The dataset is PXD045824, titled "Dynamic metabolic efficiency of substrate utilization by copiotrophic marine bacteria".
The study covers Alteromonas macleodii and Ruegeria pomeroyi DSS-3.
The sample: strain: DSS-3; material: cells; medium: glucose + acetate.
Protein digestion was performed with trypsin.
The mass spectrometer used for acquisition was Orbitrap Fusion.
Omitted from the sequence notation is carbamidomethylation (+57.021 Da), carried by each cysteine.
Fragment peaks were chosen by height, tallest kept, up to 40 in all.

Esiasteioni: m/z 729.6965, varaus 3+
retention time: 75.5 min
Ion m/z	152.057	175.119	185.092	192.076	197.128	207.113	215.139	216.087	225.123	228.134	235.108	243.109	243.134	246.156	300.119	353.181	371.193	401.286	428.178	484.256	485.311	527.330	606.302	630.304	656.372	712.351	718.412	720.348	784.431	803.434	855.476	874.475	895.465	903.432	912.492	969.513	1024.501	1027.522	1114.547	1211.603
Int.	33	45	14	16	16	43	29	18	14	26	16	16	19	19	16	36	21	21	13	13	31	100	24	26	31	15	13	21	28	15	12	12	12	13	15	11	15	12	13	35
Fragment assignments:
y(1): 175.119
internal-PS: 185.092
a(2): 215.139
b(2)-H2O: 225.123
internal-QV: 228.134
internal-NQ: 243.109
b(2): 243.134
y(2): 246.156
internal-PSD: 300.119
b(3)-H2O: 353.181
b(3): 371.193
internal-PSDQ: 428.178
y(5): 527.330
y(11)^2+: 606.302
y(6): 656.372
y(7): 784.431
y(8)-NH3: 895.465
y(8): 912.492
y(9): 1027.522
y(10): 1114.547
y(11): 1211.603
Hits:
1) EIQVNQYTPSDQQEPAIAR, 0.99
Monoisotopic mass: 2186.0604 Da
Error: +3.3 ppm
Cleavages seen: 11 of 18
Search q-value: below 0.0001
Protein match: Type I secretion target repeat protein (SPO0362, Q5LXE6)
Observed mass: 2186.068 Da
Order not shown by the fragments: E1-I2, V4-T8, P15-I17